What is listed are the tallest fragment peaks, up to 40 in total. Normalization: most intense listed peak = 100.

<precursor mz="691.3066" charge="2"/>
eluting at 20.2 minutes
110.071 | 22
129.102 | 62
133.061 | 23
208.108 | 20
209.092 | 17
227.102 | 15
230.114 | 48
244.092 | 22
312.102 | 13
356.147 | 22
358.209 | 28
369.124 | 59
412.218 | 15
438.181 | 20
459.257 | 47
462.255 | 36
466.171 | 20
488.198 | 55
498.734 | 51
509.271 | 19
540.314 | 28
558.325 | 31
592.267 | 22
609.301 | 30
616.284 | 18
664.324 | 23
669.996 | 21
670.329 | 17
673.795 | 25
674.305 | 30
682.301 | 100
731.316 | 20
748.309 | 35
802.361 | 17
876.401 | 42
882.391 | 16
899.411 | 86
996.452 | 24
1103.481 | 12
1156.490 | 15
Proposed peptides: {"QPCGPPADKPEEN": 0.99}
Modified residues: none; Calculated mass: 1380.5980 Da; Precursor mass error: +0.5 ppm; Explained intensity: 60%; Protein: Splicing factor 3B subunit 5 (SF3B5, Q9BWJ5); Position in protein: 74-86; Organism: Homo sapiens; Observed mass: 1380.599 Da
Ion assignments: y1 (133.061) | b2-H2O (208.108) | b2-NH3 (209.092) | int. PE (227.102) | y2-H2O (244.092) | b3-NH3 (312.102) | int. PEE (356.147) | b4-NH3 (369.124) | int. PADK (412.218) | b5-NH3 (466.171) | y4 (488.198) | y9++ (498.734) | int. PPADK (509.271) | y5 (616.284) | parent-H2O++ (682.301) | y6 (731.316) | b8-H2O (748.309) | y7 (802.361) | b9-H2O (876.401) | y8-NH3 (882.391) | y8 (899.411) | y9 (996.452) | b11-NH3 (1103.481) | y11 (1156.490)

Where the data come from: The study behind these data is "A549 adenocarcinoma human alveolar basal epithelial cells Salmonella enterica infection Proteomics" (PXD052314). Species in the dataset: Escherichia coli and Homo sapiens. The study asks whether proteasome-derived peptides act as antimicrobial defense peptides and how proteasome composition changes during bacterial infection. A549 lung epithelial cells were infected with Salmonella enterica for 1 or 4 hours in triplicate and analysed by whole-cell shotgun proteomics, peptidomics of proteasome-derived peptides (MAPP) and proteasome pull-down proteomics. The sample: strain: A549; material: cells. The analysis was done without digesting the sample with a protease. MS instrument: Orbitrap Exploris 480 | fragmentation: HCD.